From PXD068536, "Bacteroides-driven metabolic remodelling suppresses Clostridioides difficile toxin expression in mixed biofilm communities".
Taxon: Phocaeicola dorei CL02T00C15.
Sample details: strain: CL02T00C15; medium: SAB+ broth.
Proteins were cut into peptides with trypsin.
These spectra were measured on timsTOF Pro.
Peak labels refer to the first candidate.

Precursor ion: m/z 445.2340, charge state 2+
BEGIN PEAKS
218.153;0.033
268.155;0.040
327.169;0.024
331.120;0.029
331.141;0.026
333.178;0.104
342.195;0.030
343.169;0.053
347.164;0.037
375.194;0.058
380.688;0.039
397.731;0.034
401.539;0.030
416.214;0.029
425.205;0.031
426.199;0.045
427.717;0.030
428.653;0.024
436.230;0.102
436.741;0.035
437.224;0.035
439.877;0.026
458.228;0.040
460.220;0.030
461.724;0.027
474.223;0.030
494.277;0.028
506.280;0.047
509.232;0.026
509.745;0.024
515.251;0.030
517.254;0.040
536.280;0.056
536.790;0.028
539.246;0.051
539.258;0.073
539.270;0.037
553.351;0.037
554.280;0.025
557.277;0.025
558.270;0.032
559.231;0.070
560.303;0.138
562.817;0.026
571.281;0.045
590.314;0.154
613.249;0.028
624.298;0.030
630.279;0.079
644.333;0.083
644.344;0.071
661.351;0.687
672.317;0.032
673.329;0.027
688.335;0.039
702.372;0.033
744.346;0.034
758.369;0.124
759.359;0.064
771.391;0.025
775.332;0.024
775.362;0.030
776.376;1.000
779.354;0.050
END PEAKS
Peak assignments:
  218.153 y2
  333.178 y3
  426.199 b4-H2O
  436.230 precursor-H2O^2
  560.303 y5
  644.333 y6-NH3
  661.351 y6
  672.317 b6
  758.369 y7-H2O
  759.359 y7-NH3
  776.376 y7
First choice: IDTNLDAK
Assignment confidence: 98%
PTMs: none
Calculated monoisotopic mass: 888.4553 Da
Matched intensity: 54%
Bonds covered: 5 of 7
Measured neutral mass: 888.453 Da
Stretches of unproven order: N4-L5, A7-K8